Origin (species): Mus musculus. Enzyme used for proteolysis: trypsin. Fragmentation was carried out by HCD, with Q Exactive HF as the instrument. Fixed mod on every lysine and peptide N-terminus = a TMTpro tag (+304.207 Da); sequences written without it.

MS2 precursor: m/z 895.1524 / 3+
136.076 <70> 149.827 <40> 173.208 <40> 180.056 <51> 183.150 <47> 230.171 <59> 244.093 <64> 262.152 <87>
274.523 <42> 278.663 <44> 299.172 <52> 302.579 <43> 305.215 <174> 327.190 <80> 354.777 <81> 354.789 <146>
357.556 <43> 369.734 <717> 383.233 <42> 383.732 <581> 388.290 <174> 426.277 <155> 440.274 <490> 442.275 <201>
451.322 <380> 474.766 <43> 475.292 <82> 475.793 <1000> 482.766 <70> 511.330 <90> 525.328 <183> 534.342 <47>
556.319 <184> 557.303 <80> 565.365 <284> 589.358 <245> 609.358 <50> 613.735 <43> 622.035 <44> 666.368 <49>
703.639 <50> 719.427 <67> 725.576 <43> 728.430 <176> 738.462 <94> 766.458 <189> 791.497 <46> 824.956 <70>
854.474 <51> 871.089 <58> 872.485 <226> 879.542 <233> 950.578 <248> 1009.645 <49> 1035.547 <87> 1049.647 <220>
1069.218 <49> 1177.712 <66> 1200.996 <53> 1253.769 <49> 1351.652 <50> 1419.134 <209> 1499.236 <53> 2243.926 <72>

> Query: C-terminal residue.
Lysine [K].

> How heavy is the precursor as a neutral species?
It is 2682.435 Da, since (m/z − 1.00728) × 3 gives that value.

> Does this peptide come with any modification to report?
No, nothing to report.

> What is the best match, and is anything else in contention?
HGGPIIAVQVENEYGSYNK
Probability: 0.99

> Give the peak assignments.
b7 2+ 475.79, b5 2+ 383.73, b6 2+ 440.27, y1 451.32, y2 565.37, b7 950.58, b9 2+ 589.36, b6 879.54, y5 872.49, b8 1049.65, b1 442.28, b5 766.46, b3 556.32, b8 2+ 525.33, y3 728.43, cleaved tag 305.22, a5 738.46, y6 1035.55, b4 2+ 327.19, b13 2+ 824.96, imm(Y) 136.08, b9 1177.71, int(EN) 244.09, int(AVQ) 299.17, y5-H2O 854.47, b3 2+ 278.66

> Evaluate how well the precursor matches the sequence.
Taking 895.1494 as the calculated m/z, the error equals +3.4 ppm.

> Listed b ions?
b1, b3, b4, b5, b6, b7, b8, b9 and b13.

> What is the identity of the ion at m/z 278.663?
What appears at m/z 278.663 is b3 2+, namely the first 3 residues (HGG), charge 2+.

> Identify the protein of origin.
Beta-galactosidase-1-like protein 2 (Glb1l2, Q3UPY5), residues 189 to 207.